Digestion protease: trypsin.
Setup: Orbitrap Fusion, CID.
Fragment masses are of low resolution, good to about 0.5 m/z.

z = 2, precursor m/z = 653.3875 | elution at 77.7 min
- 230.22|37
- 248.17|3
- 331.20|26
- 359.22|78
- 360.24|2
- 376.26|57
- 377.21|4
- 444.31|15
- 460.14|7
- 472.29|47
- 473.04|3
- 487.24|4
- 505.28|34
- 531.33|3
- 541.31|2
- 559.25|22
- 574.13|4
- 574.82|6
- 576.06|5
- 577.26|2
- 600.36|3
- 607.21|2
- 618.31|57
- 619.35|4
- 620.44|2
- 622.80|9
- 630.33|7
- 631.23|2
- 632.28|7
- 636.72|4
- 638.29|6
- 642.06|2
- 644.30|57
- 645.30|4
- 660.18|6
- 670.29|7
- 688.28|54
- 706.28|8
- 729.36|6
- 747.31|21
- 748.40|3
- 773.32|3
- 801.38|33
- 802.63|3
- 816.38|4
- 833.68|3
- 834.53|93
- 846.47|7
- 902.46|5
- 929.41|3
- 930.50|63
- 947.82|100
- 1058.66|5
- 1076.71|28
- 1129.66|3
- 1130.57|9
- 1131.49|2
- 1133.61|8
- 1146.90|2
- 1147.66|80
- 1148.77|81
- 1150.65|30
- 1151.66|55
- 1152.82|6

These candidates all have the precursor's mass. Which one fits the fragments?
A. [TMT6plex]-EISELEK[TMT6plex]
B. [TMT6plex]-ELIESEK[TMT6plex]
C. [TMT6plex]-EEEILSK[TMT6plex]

The answer is [TMT6plex]-EISELEK[TMT6plex], option A. Matched b and y fragment ions: 12 for A, 8 for B and 5 for C.

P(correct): 0.99
Marked peaks: a1 331.20, b1 359.22, b1 iso1 360.24, y1 376.26, y1 iso1 377.21, a2 444.31, b2 472.29, y2-H2O 487.24, y2 505.28, a3 531.33, b3-H2O 541.31, b3 559.25, y3-H2O 600.36, y3 618.31, y3 iso1 619.35, precursor-H2O 2+ 644.30, b4-H2O 670.29, b4 688.28, y4-H2O 729.36, y4 747.31, y4 iso1 748.40, b5 801.38, y5-H2O 816.38, y5 834.53, a6 902.46, b6 930.50, y6 947.82